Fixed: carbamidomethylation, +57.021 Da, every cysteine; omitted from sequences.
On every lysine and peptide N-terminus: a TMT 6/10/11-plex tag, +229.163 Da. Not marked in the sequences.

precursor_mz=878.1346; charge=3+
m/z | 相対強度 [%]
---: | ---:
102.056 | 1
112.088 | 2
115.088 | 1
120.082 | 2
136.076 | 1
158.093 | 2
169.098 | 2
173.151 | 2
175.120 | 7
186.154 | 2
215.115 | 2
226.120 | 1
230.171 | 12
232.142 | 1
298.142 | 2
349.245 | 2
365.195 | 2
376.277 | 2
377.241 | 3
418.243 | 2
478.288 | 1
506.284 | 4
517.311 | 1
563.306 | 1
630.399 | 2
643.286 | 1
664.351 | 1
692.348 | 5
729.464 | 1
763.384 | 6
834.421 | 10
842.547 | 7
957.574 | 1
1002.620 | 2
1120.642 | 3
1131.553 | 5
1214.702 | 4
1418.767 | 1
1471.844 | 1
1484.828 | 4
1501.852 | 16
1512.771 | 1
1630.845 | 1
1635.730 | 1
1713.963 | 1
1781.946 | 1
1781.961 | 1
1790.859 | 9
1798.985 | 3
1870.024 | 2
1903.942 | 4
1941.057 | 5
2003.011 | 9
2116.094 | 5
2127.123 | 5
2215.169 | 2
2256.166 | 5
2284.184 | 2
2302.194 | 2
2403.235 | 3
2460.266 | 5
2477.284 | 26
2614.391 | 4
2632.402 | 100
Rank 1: FEGEAAPAEPQRYDLVLVSVGR
Confidence in the match: confident, 99%
Chemical formula: C115[13C]4H187N30[15N]O36
Error: -1.5 ppm
Matched intensity: 82%
Backbone bonds with an ion: 17 of 21
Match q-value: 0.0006
Protein: Dihydrolipoyl dehydrogenase (pdhL, Q0KBV8)
Protein positions: 374-395
Organism: Cupriavidus necator
Neutral mass: 2631.382 Da
Order not fixed by the main ion series: P7-E9, P10-R12
Fragment assignments:
- 102.06: Imm-E
- 112.09: Imm-R-NH3
- 120.08: Imm-F
- 136.08: Imm-Y
- 158.09: y1-NH3
- 169.10: internal-AP
- 175.12: y1
- 215.12: y2-NH3
- 226.12: internal-PQ
- 230.17: tag ion
- 232.14: y2
- 298.14: internal-PAE
- 349.25: a1
- 377.24: b1
- 418.24: y4
- 478.29: a2
- 506.28: b2
- 517.31: y5
- 563.31: b3
- 630.40: y6
- 664.35: a4
- 692.35: b4
- 729.46: y7
- 763.38: b5
- 834.42: b6
- 842.55: y8
- 957.57: y9
- 1120.64: y10
- 1131.55: b9
- 1484.83: y13-NH3
- 1501.85: y13
- 1512.77: b12
- 1781.96: y16-NH3
- 1790.86: b14
- 1798.99: y16
- 1870.02: y17
- 1903.94: b15
- 1941.06: y18
- 2003.01: b16
- 2116.09: b17
- 2127.12: y20
- 2215.17: b18
- 2256.17: y21
- 2284.18: b19-H2O
- 2302.19: b19
- 2632.40: prec

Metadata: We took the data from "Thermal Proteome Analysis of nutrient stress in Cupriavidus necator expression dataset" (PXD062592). Sample origin: Cupriavidus necator H16. The protease here was trypsin. Mass spectrometer: Q Exactive. Charge deconvolution was applied to those fragments whose charge was readable.